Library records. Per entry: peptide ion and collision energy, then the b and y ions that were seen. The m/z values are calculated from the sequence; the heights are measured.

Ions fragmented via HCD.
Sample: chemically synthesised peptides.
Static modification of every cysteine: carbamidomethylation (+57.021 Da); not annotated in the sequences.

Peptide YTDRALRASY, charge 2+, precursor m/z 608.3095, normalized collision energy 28
182.081 6 y1
265.118 3 b2
269.113 6 y2
418.741 37 y7²⁺
438.738 11 b7²⁺
474.257 3 b8²⁺
476.254 2 y8²⁺
496.251 3 y4
517.773 10 b9²⁺
526.778 100 y9²⁺
536.246 3 b4
680.373 6 y6
720.367 2 b6

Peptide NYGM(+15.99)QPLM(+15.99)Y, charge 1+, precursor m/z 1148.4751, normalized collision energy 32
278.114 28 b2
329.117 76 y2
335.135 32 b3
442.201 17 y3
482.170 30 b4
539.253 100 y4
610.229 12 b5
667.312 6 y5
707.282 2 b6
820.366 3 b7
967.401 1 b8

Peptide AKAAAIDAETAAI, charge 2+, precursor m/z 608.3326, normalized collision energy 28
132.102 66 y1
200.139 10 b2
203.139 100 y2
271.176 5 b3
274.176 9 y3
342.214 12 b4
375.224 5 y4
413.251 18 b5
421.224 5 b9²⁺
471.748 35 b10²⁺
504.266 3 y5
507.267 28 b11²⁺
526.335 37 b6
542.785 26 b12²⁺
641.362 16 b7
690.330 4 y7
712.399 18 b8
841.441 30 b9
942.489 42 b10
1013.526 82 b11
1084.563 63 b12

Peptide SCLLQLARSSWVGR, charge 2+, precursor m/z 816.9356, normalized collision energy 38
175.119 46 y1
232.140 18 y2
248.070 100 b2
331.209 10 y3
361.154 85 b3
474.238 21 b4
516.291 7 y9²⁺
517.288 8 y4
580.320 7 y10²⁺
602.297 9 b5
604.320 11 y5
636.862 8 y11²⁺
691.352 29 y6
693.404 7 y12²⁺
715.381 4 b6
773.420 3 y13²⁺
942.519 10 b8
1031.574 4 y9
1116.583 13 b10
1302.662 12 b11
1401.731 6 b12
1458.752 13 b13

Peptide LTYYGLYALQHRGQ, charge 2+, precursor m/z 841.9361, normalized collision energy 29
147.076 7 y1
215.139 25 b2
360.199 93 y3
378.202 18 b3
405.222 7 y7²⁺
486.754 11 y8²⁺
497.258 59 y4
541.266 4 b4
543.296 7 y9²⁺
571.807 30 y10²⁺
598.287 14 b5
625.316 55 y5
653.339 59 y11²⁺
711.371 9 b6
734.870 63 y12²⁺
738.401 55 y6
740.391 9 b12²⁺
768.902 4 b13²⁺
785.394 28 y13²⁺
809.438 87 y7
874.435 4 b7
945.472 5 b8
972.501 100 y8
1058.556 3 b9
1085.585 26 y9
1142.607 97 y10
1305.670 41 y11
1323.673 3 b11
1468.733 17 y12
1569.781 1 y13

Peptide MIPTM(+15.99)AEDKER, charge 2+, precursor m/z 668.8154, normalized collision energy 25
175.119 1 y1
245.132 5 b2
432.257 3 y3
546.753 100 y9²⁺
603.295 3 y10²⁺
747.363 1 y6
894.399 1 y7
995.446 2 y8
1092.499 15 y9

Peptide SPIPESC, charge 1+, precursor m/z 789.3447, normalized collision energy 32
179.048 8 y1
185.092 11 b2
266.081 51 y2
298.176 8 b3
395.123 6 y3
492.176 100 y4
605.260 3 y5

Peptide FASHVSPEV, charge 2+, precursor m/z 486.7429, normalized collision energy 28
118.086 78 y1
219.113 11 b2
247.129 4 y2
315.156 11 b6²⁺
344.182 32 y3
363.682 32 b7²⁺
413.209 1 y8²⁺
428.203 15 b8²⁺
431.214 6 y4
443.204 22 b4
542.272 53 b5
629.304 100 b6
726.357 8 b7
754.373 8 y7
825.410 5 y8
855.400 82 b8

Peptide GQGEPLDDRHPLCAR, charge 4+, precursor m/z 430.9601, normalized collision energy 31
175.119 5 y1
186.087 17 b2
243.109 2 b3
246.156 2 y2
303.833 2 y7³⁺
308.665 43 y5²⁺
342.175 17 y8³⁺
377.195 2 y6²⁺
380.517 3 y9³⁺
406.187 25 y3
418.212 7 y10³⁺
450.563 100 y11³⁺
455.245 18 y7²⁺
512.584 3 y13³⁺
512.759 34 y8²⁺
516.240 3 b14³⁺
519.271 15 y4
553.255 2 b10²⁺
555.271 1 y14³⁺
570.272 39 y9²⁺
616.324 22 y5
626.814 33 y10²⁺
675.341 73 y11²⁺
753.382 3 y6